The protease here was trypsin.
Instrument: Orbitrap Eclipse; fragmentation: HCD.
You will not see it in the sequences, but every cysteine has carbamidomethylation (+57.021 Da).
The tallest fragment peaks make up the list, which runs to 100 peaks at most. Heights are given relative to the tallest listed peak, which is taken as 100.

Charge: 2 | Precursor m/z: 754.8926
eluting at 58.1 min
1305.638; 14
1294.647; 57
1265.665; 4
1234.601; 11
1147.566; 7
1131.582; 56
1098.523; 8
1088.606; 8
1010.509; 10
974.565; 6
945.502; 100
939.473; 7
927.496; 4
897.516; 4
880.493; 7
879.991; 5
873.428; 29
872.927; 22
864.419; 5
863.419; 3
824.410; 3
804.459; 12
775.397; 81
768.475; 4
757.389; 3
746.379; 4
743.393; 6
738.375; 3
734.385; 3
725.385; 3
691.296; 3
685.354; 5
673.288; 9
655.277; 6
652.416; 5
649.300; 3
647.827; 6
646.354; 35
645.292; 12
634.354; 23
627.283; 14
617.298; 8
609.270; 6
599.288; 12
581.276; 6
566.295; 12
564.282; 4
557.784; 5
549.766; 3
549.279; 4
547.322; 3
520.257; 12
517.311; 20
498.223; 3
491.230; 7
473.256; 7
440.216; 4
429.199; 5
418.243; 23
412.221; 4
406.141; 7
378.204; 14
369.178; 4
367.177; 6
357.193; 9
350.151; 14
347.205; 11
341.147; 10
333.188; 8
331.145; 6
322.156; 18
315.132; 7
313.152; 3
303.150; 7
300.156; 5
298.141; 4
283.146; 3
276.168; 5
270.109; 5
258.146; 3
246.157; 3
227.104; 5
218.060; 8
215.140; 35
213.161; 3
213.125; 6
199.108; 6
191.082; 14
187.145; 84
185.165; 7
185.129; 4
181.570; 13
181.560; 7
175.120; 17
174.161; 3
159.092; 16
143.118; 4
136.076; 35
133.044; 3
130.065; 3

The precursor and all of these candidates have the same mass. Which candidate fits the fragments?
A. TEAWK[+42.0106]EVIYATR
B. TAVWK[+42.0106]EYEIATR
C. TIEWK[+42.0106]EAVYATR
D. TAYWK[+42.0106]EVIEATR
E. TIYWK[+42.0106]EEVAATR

Answer: E, TIYWK[+42.0106]EEVAATR. The counts of b and y ions that match are 3 for A, 4 for B, 6 for C, 3 for D and 17 for E.

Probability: 0.99
Identified fragments:
* 945.50 = y8
* 187.15 = a2
* 775.40 = y7
* 1294.65 = y10
* 1131.58 = y9
* 136.08 = Y immonium
* 215.14 = b2
* 646.35 = y6
* 418.24 = y4
* 517.31 = y5
* 322.16 = internal YW-CO
* 175.12 = y1
* 159.09 = W immonium
* 350.15 = internal YW
* 378.20 = b3
* 566.30 = y9++
* 520.26 = internal YWK[+42.0106]
* 347.21 = y3
* 357.19 = internal WK[+42.0106]
* 473.26 = y8++
* 647.83 = y10++
* 557.78 = y9-NH3++
* 300.16 = internal K[+42.0106]E
* 276.17 = y2
* 429.20 = internal K[+42.0106]EE
* 927.50 = y8-H2O
* 143.12 = K(ac) immonium
* 564.28 = b4
* 746.38 = p-NH3++
* 757.39 = y7-H2O
* 734.39 = b5
* 649.30 = internal YWK[+42.0106]E